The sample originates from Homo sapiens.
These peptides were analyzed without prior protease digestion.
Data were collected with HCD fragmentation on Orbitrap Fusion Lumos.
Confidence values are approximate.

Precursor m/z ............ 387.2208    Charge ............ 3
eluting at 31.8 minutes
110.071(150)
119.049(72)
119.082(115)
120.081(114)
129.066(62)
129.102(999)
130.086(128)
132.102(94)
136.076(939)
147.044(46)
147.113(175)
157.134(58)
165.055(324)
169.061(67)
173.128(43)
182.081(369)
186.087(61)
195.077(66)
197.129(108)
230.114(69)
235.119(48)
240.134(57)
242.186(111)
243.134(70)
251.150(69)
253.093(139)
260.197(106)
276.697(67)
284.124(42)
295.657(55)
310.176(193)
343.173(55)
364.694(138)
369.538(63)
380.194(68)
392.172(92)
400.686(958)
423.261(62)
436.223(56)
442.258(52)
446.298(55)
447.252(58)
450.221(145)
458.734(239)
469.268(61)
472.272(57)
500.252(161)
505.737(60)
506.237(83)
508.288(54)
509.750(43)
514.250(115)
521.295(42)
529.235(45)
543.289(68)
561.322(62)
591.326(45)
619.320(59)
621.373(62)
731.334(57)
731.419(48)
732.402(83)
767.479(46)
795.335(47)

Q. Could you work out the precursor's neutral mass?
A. 1158.641 Da, where the mass equals 3 times (m/z − 1.00728).

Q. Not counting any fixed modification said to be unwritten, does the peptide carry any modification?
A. No modifications to list.

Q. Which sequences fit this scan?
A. TQKEHLLKY
Assignment confidence: 0.98

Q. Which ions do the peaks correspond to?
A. imm H (110.071), imm Y (136.076), y1 (182.081), b2 (230.114), b4-H2O++ (235.119), y2 (310.176), internal EHL (380.194), y3 (423.261), internal KEHL (508.288), y8-NH3++ (521.295)

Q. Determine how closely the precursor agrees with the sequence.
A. m/z calculated: 387.2205. Resulting error: +0.7 ppm.

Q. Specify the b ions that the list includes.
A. b2.